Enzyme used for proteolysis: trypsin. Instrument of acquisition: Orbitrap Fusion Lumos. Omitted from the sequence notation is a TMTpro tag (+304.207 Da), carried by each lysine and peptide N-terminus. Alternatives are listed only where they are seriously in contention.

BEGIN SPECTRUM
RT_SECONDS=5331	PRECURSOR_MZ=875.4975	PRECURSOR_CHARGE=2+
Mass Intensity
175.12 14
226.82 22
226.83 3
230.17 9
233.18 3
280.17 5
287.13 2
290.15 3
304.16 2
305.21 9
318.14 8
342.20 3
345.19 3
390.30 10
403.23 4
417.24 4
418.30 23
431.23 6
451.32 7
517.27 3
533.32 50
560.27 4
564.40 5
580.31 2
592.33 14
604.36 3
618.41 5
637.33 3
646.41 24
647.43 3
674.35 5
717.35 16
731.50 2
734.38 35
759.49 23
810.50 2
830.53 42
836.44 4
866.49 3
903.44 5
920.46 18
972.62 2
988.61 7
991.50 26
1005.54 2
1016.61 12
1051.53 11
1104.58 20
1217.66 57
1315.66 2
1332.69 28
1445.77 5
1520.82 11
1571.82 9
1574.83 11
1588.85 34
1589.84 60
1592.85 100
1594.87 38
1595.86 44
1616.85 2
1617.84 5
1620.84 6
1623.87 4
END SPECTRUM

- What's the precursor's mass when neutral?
  Subtract 1.00728 from the m/z and multiply the result by 2: 1748.980 Da.

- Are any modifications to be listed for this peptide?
  Nope.

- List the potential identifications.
  LDIIAWPGYIER (99%)

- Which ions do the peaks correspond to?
  * 175.12 = y1
* 304.16 = y2
* 417.24 = y3
* 580.31 = y4
* 637.33 = y5
* 734.38 = y6
* 920.46 = y7
* 991.50 = y8
* 1104.58 = y9
* 1217.66 = y10
* 1332.69 = y11
* 418.30 = b1
* 533.32 = b2
* 646.41 = b3
* 759.49 = b4
* 830.53 = b5
* 1016.61 = b6
* 287.13 = y2-NH3
* 717.35 = y6-NH3
* 903.44 = y7-NH3
* 1315.66 = y11-NH3
* 390.30 = a1
* 618.41 = a3
* 731.50 = a4
* 988.61 = a6
* 866.49 = p-H2O++
* 318.14 = int PGY
* 342.20 = int DII
* 431.23 = int PGYI
* 560.27 = int PGYIE
* 305.21 = whole tag
Probably co-isolated: TGEPFTNPVTVGIMYM[+15.9949]LK/3 at m/z 874.81, with y1 451.32, y2 564.40, b3 592.33, b5 836.44, y5 1005.54, b7 1051.53